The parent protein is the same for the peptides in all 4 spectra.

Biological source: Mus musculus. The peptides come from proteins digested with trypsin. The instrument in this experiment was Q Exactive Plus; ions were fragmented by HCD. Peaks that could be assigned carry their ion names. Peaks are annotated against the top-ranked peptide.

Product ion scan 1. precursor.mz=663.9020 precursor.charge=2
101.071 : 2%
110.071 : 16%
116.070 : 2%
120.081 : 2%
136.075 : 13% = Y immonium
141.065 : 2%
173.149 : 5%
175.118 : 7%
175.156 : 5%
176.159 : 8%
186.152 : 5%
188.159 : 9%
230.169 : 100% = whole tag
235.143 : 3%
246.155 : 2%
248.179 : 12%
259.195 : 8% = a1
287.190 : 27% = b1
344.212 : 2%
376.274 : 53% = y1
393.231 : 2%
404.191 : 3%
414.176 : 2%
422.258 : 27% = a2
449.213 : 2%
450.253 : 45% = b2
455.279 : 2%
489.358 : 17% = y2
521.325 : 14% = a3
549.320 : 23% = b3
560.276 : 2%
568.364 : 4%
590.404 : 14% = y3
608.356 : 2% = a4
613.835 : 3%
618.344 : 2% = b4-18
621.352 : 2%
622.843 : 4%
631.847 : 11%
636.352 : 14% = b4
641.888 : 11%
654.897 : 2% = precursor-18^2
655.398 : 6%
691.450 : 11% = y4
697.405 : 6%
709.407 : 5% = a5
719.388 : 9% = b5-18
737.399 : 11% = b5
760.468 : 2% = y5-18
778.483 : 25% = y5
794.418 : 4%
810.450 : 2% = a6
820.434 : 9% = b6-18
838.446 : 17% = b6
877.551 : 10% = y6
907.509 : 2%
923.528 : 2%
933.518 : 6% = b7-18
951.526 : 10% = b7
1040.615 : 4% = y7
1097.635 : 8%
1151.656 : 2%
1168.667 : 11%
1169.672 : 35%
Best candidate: (tmt)-GYVSTTIK(tmt) [99%]

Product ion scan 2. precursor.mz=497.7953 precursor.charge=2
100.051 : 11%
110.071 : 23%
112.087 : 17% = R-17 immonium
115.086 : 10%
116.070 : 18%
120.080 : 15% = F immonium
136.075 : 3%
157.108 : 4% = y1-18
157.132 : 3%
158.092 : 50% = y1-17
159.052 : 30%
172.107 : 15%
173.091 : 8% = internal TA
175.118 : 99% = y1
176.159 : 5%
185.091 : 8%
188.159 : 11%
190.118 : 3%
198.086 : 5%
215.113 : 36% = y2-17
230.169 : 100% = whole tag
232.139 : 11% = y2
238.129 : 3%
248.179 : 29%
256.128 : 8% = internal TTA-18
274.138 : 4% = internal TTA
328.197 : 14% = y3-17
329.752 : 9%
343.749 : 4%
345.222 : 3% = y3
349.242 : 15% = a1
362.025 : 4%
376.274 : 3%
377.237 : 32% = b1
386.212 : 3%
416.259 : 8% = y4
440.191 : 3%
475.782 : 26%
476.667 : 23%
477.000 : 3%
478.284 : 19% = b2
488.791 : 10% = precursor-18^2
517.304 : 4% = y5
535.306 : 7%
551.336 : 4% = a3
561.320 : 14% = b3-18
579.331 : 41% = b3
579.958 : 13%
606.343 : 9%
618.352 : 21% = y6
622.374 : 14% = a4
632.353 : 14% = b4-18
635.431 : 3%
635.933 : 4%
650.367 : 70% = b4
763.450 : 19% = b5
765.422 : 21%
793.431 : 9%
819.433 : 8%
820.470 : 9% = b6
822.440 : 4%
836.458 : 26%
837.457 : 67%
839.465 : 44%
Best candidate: (tmt)-FTTALGR [99%]

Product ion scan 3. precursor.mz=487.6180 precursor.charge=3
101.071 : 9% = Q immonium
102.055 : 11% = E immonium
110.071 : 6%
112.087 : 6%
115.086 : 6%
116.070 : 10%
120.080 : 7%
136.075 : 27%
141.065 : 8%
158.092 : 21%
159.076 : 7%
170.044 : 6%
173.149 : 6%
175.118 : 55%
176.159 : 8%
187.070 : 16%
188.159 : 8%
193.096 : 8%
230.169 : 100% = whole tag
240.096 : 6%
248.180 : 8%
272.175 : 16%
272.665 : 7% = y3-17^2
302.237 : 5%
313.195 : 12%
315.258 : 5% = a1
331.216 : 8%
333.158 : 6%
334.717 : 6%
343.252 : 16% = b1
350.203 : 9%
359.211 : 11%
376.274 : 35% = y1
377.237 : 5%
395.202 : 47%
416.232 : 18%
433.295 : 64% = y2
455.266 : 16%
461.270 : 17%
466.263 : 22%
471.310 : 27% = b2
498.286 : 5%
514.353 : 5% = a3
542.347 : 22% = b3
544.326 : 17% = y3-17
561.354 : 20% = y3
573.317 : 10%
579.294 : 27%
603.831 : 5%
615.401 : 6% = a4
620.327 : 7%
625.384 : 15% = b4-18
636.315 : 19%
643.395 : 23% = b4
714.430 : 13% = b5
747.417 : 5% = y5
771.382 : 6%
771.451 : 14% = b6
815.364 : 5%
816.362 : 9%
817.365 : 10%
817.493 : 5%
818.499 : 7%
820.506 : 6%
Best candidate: (tmt)-LQATAGEQGK(tmt) [99%]

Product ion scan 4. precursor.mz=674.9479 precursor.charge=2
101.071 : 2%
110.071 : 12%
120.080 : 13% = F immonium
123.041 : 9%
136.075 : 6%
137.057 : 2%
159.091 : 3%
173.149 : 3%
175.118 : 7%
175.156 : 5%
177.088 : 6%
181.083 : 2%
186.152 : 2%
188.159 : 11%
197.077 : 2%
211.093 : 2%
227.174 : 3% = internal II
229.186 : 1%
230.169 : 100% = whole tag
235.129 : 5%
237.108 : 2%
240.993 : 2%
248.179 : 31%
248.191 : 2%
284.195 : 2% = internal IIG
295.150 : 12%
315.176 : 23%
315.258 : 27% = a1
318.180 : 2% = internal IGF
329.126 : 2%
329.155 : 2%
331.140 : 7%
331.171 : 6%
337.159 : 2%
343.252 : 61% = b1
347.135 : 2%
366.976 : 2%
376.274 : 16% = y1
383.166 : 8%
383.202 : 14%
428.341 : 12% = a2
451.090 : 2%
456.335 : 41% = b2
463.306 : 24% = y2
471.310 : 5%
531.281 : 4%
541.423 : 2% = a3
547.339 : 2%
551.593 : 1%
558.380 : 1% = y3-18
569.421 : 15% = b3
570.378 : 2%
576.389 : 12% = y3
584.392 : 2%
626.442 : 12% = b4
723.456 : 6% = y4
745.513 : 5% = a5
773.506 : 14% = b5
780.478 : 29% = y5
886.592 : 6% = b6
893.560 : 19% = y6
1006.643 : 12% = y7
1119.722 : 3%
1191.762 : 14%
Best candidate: (tmt)-LIIGFISK(tmt) [99%]

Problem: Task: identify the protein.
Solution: Signal transducer and transcription activator 6 (Stat6, P52633).

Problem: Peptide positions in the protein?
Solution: LQATAGEQGK (64-73), FTTALGR (130-136), LIIGFISK (537-544), GYVSTTIK (640-647).

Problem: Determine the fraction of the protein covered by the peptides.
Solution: 4% of the sequence (33 out of 837 residues).